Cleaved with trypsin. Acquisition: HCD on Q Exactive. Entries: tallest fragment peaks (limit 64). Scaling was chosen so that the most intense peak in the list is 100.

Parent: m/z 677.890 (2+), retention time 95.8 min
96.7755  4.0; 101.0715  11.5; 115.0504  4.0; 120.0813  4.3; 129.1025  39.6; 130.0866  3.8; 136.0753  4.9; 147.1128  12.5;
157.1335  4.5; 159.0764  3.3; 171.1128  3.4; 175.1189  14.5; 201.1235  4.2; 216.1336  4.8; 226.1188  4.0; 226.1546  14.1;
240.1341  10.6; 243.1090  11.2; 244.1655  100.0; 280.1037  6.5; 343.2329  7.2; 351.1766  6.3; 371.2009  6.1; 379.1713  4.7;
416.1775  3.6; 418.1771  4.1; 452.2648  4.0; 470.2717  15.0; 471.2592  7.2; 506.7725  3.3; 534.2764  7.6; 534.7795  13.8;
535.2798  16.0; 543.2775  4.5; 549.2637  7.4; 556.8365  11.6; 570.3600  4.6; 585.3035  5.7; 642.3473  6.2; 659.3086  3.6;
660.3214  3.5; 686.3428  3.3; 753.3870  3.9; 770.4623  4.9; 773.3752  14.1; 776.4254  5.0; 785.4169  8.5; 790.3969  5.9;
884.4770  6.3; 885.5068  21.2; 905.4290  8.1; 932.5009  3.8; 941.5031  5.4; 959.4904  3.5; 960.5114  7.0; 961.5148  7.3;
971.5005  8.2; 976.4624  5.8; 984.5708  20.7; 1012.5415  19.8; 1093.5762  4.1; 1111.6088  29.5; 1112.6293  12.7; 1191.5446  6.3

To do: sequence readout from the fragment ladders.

The precursor ion (m/z 677.890, charge 2+) has a neutral mass of 1353.765 Da.

y series, C-terminal residue first, counted from water plus a proton (19.018):
y1 147.1128: +128.0950 = K
y2 244.1655: +97.0527 = P
y3 343.2329: +99.0674 = V
y 570.3600: +227.1271 = a gap that fits A + R, or L/I + N, or Q + V (order open)
y 885.5068: +315.1468 = an open gap
y 984.5708: +99.0640 = V
Gap from the last y ion to MH+: 370.20 = an open gap

b series (read from the N-terminus; start 1.007, a proton):
b 115.0504: +114.0431 = perhaps N, or G + G
b 243.1090: +128.0586 = Q
b 371.2009: +128.0919 = K
b 470.2717: +99.0708 = V
b 585.3035: +115.0318 = D
b 686.3428: +101.0393 = T
b 785.4169: +99.0741 = V
b 884.4770: +99.0601 = V
b 941.5031: +57.0261 = G
b 1012.5415: +71.0384 = A
b 1111.6088: +99.0673 = V
Subtract the last b ion from the whole peptide (MH+, less water): 225.15 = a gap that fits K + P (order open)

From these steps alone: [gap 114.0431]QKVDTVVGAVPK.

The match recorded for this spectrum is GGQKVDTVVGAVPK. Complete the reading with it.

Gap 114.0431 -> GG (114.043)
The peptide's calculated mass is 1353.762 Da.

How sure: secure
Ion assignments: y1 = 147.1128; y2 = 244.1655; y3 = 343.2329; y6 = 570.3600; y9 = 885.5068; y10 = 984.5708; y11^2 = 556.8365; b2 = 115.0504; b3 = 243.1090; b4 = 371.2009; b5 = 470.2717; b6 = 585.3035; b7 = 686.3428; b8 = 785.4169; b9 = 884.4770; b10 = 941.5031; b10^2 = 471.2592; b11 = 1012.5415; b11^2 = 506.7725; b12 = 1111.6088; y1-H2O = 129.1025; y1-NH3 = 130.0866; y2-H2O = 226.1546; b5-H2O = 452.2648; internal AV = 171.1128; internal TV = 201.1235; imm. Q = 101.0715